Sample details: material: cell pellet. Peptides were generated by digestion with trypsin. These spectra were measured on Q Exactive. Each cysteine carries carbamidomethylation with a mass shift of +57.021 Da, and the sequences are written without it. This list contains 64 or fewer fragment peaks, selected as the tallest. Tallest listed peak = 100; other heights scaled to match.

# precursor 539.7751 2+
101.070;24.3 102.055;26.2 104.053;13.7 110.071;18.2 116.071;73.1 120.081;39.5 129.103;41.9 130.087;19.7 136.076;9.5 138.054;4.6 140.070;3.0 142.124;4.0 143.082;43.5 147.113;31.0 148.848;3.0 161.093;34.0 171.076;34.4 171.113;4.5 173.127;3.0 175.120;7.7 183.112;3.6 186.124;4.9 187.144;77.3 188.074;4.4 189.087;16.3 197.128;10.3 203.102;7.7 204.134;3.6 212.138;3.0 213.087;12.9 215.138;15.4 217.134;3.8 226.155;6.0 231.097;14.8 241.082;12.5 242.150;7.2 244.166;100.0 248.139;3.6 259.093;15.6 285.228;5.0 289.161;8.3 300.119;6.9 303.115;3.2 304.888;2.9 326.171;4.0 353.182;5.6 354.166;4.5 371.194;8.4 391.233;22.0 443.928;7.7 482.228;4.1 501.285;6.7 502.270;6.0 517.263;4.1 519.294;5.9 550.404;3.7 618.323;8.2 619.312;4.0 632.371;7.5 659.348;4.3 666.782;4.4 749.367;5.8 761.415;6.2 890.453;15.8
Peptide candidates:
* STEEIQFPK (confident, 99%)
Modified residues: none
Elemental formula: C48H75N11O17
Mass error: +1.3 ppm
Explained intensity: 50%
Backbone bonds with an ion: 7 of 8
Precursor neutral mass: 1077.536 Da
Residues whose order the peaks leave open: S1-T2
Peak assignments:
imm Q 101.070
imm E 102.055
imm F 120.081
y1-H2O 129.103
y1-NH3 130.087
y1 147.113
a2 161.093
b2-H2O 171.076
b2 189.087
y2-H2O 226.155
y2 244.166
b3-H2O 300.119
EIQ-H2O internal 353.182
EIQ internal 371.194
y3 391.233
y4-H2O 501.285
y4-NH3 502.270
y4 519.294
y5 632.371
y6 761.415
y7 890.453